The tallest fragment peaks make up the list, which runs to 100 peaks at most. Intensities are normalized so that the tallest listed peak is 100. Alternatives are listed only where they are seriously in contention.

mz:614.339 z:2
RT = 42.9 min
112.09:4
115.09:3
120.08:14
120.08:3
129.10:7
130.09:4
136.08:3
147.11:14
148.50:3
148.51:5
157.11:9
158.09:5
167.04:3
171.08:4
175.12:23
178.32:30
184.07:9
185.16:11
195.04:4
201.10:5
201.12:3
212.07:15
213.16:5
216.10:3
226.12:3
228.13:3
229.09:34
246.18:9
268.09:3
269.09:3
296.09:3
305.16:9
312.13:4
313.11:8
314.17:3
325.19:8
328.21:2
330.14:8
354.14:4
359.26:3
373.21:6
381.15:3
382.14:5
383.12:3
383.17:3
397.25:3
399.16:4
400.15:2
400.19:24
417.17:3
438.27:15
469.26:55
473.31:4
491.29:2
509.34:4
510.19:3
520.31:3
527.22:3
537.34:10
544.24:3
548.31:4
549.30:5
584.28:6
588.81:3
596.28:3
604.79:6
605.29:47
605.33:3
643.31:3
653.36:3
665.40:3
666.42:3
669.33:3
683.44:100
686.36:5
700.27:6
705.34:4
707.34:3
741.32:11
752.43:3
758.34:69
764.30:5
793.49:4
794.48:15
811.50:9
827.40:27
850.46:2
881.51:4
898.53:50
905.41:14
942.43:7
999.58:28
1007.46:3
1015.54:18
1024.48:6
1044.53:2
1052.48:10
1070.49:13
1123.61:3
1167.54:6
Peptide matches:
1. NNTSQPLNLVK - 99%
Calculated mass: 1226.6619 Da
Explained intensity: 39%
Cleavages seen: 8 of 10
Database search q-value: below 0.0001
Identified fragments:
  147.11 y1+
  246.18 y2+
  359.26 y3+
  473.31 y4+
  683.44 y6+
  811.50 y7+
  898.53 y8+
  999.58 y9+
  229.09 b2+
  330.14 b3+
  417.17 b4+
  129.10 y1-H2O+
  130.09 y1-NH3+
  666.42 y6-NH3+
  794.48 y7-NH3+
  881.51 y8-NH3+
  491.29 y9-H2O++
  548.31 y10-H2O++
  212.07 b2-NH3+
  312.13 b3-H2O+
  313.11 b3-NH3+
  399.16 b4-H2O+
  400.15 b4-NH3+
  527.22 b5-H2O+
  201.10 a2+
  605.33 precursor-H2O++
  325.19 int(PLN)
  438.27 int(PLNL)
  537.34 int(PLNLV)

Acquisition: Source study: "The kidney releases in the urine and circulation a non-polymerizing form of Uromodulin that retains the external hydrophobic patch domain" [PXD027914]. The sample: organism: Homo sapiens; method: Orbitrap Fusion Lumos, trypsin digest, EThcD. Proteolytic enzyme: trypsin. Dissociation method: HCD.